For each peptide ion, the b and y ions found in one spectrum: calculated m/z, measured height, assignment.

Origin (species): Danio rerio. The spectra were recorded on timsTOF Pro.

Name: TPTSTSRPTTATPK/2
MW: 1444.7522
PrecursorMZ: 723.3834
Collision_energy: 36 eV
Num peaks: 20
244.17 80 y2
300.16 57 b3
345.21 85 y3
387.19 44 b4
416.25 34 y4
488.24 100 b5
575.27 80 b6
618.35 15 y6
715.40 93 y7
731.37 43 b7
828.42 16 b8
871.50 51 y8
929.47 18 b9
958.53 16 y9
1030.52 85 b10
1059.58 57 y10
1101.55 67 b11
1146.61 30 y11
1202.60 34 b12
1247.66 34 y12

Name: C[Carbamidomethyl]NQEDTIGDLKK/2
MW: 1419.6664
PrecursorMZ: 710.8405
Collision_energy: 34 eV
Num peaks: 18
275.08 30 b2
388.29 55 y3
403.14 100 b3
503.32 6 y4
532.18 21 b4
560.34 61 y5
647.21 15 b5
673.42 11 y6
748.26 11 b6
774.47 32 y7
861.34 20 b7
889.50 26 y8
1018.54 12 y9
1033.39 7 b9
1146.47 5 b10
1146.60 8 y10
1260.64 5 y11
1274.57 23 b11

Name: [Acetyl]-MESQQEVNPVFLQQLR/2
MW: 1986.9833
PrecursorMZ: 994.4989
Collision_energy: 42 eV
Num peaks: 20
288.20 69 y2
303.10 40 b2
390.13 82 b3
416.26 57 y3
518.19 52 b4
544.32 100 y4
646.25 73 b5
657.40 51 y5
775.29 73 b6
804.47 49 y6
874.36 22 b7
903.54 23 y7
988.40 11 b8
1000.59 98 y8
1085.46 23 b9
1114.64 12 y9
1184.53 10 b10
1213.71 10 y10
1331.59 32 b11
1342.75 38 y11

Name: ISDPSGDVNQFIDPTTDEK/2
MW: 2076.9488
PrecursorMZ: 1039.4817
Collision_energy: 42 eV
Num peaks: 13
276.16 54 y2
391.18 53 y3
492.23 10 y4
500.24 59 b5
557.26 30 b6
593.28 15 y5
672.28 76 b7
690.33 86 y6
771.35 25 b8
805.36 32 y7
1013.45 100 b10
1065.51 14 y9
1160.52 30 b11

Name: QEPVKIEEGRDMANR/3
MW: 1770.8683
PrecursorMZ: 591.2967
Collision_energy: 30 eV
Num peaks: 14
258.11 16 b2
360.20 26 y3
410.20 34 y7²⁺
454.23 28 b4
474.72 31 y8²⁺
491.24 20 y4
539.24 54 y9²⁺
595.78 70 y10²⁺
606.27 14 y5
659.83 100 y11²⁺
709.36 70 y12²⁺
757.89 67 y13²⁺
822.41 32 y14²⁺
824.45 28 b7

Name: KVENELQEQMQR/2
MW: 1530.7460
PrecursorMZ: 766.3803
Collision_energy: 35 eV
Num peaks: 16
228.17 100 b2
303.18 13 y2
357.21 43 b3
434.22 60 y3
562.28 60 y4
600.30 58 b5
691.32 81 y5
713.38 34 b6
819.38 59 y6
841.44 40 b7
932.46 37 y7
970.48 27 b8
1061.50 55 y8
1175.55 35 y9
1304.59 35 y10
1403.66 46 y11

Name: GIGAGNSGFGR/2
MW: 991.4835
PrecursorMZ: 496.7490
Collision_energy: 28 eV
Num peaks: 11
228.13 14 b3
232.14 14 y2
299.17 3 b4
379.21 10 y3
436.23 23 y4
470.24 16 b6
523.26 62 y5
637.31 29 y6
694.33 70 y7
765.36 14 y8
822.39 100 y9

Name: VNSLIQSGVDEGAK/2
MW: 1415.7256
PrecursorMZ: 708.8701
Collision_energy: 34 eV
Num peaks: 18
214.12 23 b2
275.17 25 y3
301.15 4 b3
404.21 36 y4
414.23 84 b4
519.24 18 y5
527.32 29 b5
618.31 32 y6
655.38 10 b6
675.33 37 y7
742.41 26 b7
762.36 100 y8
799.43 12 b8
890.42 85 y9
898.50 4 b9
1003.51 47 y10
1116.59 11 y11
1203.62 11 y12

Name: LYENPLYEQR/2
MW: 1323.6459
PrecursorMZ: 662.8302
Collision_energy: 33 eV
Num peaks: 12
277.15 100 b2
303.18 81 y2
406.20 50 b3
432.22 54 y3
520.24 71 b4
595.28 58 y4
617.29 96 b5
708.37 50 y5
805.42 96 y6
893.44 50 b7
919.46 25 y7
1048.51 23 y8

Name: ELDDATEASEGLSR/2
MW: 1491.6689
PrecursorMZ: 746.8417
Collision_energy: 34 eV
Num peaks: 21
243.13 42 b2
262.15 38 y2
358.16 28 b3
375.24 56 y3
432.26 100 y4
473.19 32 b4
544.22 52 b5
561.30 56 y5
645.27 55 b6
648.33 62 y6
719.37 55 y7
774.32 57 b7
845.35 14 b8
848.41 58 y8
932.38 33 b9
949.46 58 y9
1020.50 47 y10
1061.43 10 b10
1118.45 23 b11
1135.52 26 y11
1250.55 10 y12